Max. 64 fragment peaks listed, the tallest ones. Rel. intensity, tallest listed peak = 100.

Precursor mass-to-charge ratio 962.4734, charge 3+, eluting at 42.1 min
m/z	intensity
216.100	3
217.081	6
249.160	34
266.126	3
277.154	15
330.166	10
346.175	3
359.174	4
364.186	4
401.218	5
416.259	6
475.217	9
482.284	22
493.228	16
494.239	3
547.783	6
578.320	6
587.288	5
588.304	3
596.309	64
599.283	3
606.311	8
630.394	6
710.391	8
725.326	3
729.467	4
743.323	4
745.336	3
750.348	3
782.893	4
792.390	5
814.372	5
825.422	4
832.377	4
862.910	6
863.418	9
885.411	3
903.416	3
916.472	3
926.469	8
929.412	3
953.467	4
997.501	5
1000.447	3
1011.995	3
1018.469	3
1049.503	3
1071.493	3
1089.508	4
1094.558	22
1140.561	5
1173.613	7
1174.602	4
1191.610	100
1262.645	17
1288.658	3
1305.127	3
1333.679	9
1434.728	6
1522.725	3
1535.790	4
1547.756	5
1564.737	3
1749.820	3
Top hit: YISEIWASQSGQTATAPPATDIDGLHR
Match probability: 0.60
Not ruled out: YISEIWASQSGQTTAAPPATDIDGLHR, probability 0.25
The fragments do not clearly separate these candidates.
Peak identities under the best match: y4 482.284; y6 +ID 710.391; y7 +D 825.422; y8 +T 926.469; y9 +A 997.501; y10 +P 1094.558; y10++ 547.783; y11 +P 1191.610; y11++ 596.309; y12 +A 1262.645; y14 +AT 1434.728; y15 +T 1535.790; y20++ 1011.995; y22++ +WA 1140.561; y25++ +SEI 1305.127; b2 +YI 277.154; b3 +S 364.186; b4 +E 493.228; b5 +I 606.311; b6 +W 792.390; b7 +A 863.418; b14 1522.725; y11-H2O 1173.613; b3-H2O 346.175; b4-H2O 475.217; b5-H2O 588.304; a2 249.160; a5 578.320; int(SE) 217.081; int(ISE) 330.166

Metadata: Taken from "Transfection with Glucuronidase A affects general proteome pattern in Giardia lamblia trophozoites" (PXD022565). The sample comes from Giardia duodenalis assemblage B. Sample details: strain: WBC6; material: trophozoites; genotype: wild type (untransfected); medium: modified TYI-S-33. Digestion: trypsin. The peptide ions were fragmented by HCD; the mass spectrometer was Q Exactive HF.